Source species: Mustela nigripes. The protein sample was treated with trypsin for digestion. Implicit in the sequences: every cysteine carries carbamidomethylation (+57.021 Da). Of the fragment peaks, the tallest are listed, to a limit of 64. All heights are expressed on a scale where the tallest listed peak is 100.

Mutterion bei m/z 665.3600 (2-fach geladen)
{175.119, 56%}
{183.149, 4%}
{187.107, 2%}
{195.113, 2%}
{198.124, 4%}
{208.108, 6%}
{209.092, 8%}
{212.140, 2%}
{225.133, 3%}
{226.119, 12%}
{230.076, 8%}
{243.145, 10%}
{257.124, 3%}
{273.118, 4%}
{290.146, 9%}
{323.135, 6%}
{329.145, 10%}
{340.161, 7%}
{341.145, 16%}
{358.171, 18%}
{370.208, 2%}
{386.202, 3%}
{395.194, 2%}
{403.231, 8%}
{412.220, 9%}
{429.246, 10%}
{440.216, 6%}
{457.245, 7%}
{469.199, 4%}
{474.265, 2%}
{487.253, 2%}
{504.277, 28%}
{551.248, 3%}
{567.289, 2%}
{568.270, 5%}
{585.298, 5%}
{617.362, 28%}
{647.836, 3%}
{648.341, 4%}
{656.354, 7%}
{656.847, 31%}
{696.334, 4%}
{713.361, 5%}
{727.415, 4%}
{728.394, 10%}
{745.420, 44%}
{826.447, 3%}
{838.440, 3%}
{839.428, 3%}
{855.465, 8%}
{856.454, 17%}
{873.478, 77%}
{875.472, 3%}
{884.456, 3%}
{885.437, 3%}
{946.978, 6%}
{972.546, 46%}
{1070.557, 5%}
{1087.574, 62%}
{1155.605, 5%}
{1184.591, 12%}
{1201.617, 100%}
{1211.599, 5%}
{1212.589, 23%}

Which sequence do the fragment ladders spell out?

Converting the precursor at m/z 665.3600 (2+) to neutral mass gives 1328.705 Da.

y ions read from the C-terminal end; the starting point is water plus a proton (19.018):
y1 175.119: +156.101 = R
y2 290.146: +115.027 = D
y3 403.231: +113.085 = L/I
y4 504.277: +101.046 = T
y5 617.362: +113.085 = L/I
y6 745.420: +128.058 = Q
y7 873.478: +128.058 = Q
y8 972.546: +99.068 = V
y9 1087.574: +115.028 = D
y10 1201.617: +114.043 = N
Interval from the last y ion to the full peptide (MH+): 128.10 = K

Series: b; read from: N-terminus; start: a proton (1.007):
b2 243.145: +242.138 = a mass that would fit E + L/I, or K + N
b3 358.171: +115.026 = D
b4 457.245: +99.074 = V
b5 585.298: +128.053 = Q
b6 713.361: +128.063 = Q
b7 826.447: +113.086 = L/I
b 1155.605: +329.158 = residues left unassigned
Going from the last b ion to the whole peptide (MH+ minus water): 156.10 = R

The spectrum matches KNDVQQLTLDR, whose calculated mass is 1328.705 Da. The ladders do not distinguish L from I.

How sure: confident
Ions assigned: 1201.617 -> y10; 873.478 -> y7; 1087.574 -> y9; 175.119 -> y1; 972.546 -> y8; 745.420 -> y6; 656.847 -> precursor-17^2+; 617.362 -> y5; 504.277 -> y4; 358.171 -> b3; 856.454 -> y7-17; 341.145 -> b3-17; 226.119 -> b2-17; 1184.591 -> y10-17; 243.145 -> b2; 728.394 -> y6-17; 429.246 -> a4; 329.145 -> int NDV; 290.146 -> y2; 230.076 -> int ND; 855.465 -> y7-18; 403.231 -> y3; 656.354 -> precursor-18^2+; 340.161 -> b3-18; 457.245 -> b4; 440.216 -> b4-17; 585.298 -> b5; 1155.605 -> b10; 1070.557 -> y9-17; 713.361 -> b6; 568.270 -> b5-17; 273.118 -> y2-17; 727.415 -> y6-18; 696.334 -> b6-17; 826.447 -> b7; 386.202 -> y3-17; 225.133 -> b2-18; 257.124 -> int QQ; 370.208 -> int QQL; 567.289 -> b5-18; 487.253 -> y4-17